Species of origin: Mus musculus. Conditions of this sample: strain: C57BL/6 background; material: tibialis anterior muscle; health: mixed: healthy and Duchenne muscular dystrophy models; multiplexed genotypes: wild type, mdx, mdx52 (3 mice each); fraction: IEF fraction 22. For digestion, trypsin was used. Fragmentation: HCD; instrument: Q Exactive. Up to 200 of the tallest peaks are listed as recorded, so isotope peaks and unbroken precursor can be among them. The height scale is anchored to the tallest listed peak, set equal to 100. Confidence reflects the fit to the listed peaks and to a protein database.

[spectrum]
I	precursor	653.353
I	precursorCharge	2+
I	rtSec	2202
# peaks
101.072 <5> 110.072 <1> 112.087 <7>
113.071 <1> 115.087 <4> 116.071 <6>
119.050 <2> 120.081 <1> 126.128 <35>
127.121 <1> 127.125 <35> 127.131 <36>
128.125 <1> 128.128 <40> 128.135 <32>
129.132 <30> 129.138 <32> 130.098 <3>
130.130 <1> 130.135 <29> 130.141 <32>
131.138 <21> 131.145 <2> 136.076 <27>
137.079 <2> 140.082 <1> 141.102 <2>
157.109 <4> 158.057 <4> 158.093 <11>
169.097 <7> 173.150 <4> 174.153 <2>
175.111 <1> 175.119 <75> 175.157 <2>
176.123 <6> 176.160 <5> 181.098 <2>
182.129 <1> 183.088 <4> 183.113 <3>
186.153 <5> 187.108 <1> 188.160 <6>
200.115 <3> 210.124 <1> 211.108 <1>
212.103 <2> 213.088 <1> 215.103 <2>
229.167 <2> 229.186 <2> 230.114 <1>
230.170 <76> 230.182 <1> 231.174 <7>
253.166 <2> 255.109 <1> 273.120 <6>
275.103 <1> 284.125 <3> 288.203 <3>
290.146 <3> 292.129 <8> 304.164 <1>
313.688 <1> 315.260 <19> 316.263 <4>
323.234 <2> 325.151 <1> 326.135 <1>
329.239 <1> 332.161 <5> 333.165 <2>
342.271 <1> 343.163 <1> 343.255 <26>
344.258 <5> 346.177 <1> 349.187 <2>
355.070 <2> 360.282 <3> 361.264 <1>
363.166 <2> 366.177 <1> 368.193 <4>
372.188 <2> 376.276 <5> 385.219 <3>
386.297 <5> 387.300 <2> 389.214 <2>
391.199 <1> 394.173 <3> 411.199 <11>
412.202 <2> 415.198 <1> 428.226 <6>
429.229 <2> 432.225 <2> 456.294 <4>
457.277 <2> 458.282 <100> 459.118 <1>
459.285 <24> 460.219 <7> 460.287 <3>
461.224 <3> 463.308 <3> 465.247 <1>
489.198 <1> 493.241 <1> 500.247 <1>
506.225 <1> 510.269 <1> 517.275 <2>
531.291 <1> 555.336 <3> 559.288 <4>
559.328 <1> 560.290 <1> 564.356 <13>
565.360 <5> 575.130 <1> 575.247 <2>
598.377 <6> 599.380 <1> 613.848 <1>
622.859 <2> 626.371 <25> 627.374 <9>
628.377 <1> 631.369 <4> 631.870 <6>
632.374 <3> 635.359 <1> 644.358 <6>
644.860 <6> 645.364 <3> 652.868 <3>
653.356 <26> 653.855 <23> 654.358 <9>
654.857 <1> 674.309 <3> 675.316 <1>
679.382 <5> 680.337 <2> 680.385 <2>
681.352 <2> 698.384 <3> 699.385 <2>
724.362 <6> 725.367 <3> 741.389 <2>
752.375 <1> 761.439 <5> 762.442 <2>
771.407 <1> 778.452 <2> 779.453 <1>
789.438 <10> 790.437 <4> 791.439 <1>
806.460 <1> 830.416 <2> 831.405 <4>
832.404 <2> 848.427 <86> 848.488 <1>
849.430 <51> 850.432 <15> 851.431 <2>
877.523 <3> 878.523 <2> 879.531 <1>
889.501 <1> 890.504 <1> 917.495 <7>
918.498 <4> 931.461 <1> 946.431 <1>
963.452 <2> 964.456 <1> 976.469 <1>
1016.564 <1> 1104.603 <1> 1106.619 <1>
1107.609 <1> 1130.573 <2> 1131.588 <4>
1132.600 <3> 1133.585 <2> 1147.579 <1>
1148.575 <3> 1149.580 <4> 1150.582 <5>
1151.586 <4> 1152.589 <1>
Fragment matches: y1 +R 175.119, y2 +D 290.146, y3 +V 389.214, y4 +Q 517.275, y5 +Y 680.337, y7 +PA 848.427, y8 +D 963.452, b1 +(+229.16)-L 343.255, b2 +D 458.282, b3 +P 555.336, b4 +A 626.371, b5 +Y 789.438, b6 +Q 917.495, b7 +V 1016.564, b8 +D 1131.588, y1-H2O 157.109, y1-NH3 158.093, y2-NH3 273.120, y3-NH3 372.188, y4-NH3 500.247, y5-NH3++ 332.161, y7-H2O 830.416, y7-NH3 831.405, y8-NH3 946.431, a1 315.260, a4 598.377, a5 761.439, a6 889.501, prec++ 653.356, int PA-CO 141.102, int PA 169.097, int VD-CO 187.108, int DP 213.088, int VD 215.103, int DPA 284.125, int YQ 292.129, int QVD 343.163, int AYQ 363.166, int YQV 391.199, int PAYQ 460.219, int YQVD 506.225, int PAYQV 559.288, imm(Q) 101.072, imm(R-NH3) 112.087, imm(Y) 136.076, cleaved tag 230.170, reporter 126.128, reporter 127.121, reporter 127.125, reporter 127.131, reporter 128.125, reporter 128.128, reporter 128.135, reporter 129.132, reporter 129.138, reporter 130.130, reporter 130.135, reporter 130.141, reporter 131.138, reporter 131.145, imm(Y) iso1 137.079, y1 iso1 176.123, cleaved tag iso1 231.174, a1 iso1 316.263, b1 iso1 344.258, b2 iso1 459.285, b2 iso2 460.287, int PAYQ iso1 461.224, int PAYQV iso1 560.290, a4 iso1 599.380, b4 iso1 627.374, b4 iso2 628.377, prec++ iso1 653.855, prec++ iso2 654.358, prec++ iso3 654.857, a5 iso1 762.442, b5 iso1 790.437, b5 iso2 791.439, y7-NH3 iso1 832.404, y7 iso1 849.430, y7 iso2 850.432, y7 iso3 851.431, b6 iso1 918.498, y8 iso1 964.456, b8 iso1 1132.600
Putative peptide: (+229.16)-LDPAYQVDR (high)
Molecular formula: C55[13C]4H93N14[15N]O18; Matched intensity: 80%; Cleavages seen: 8 of 8; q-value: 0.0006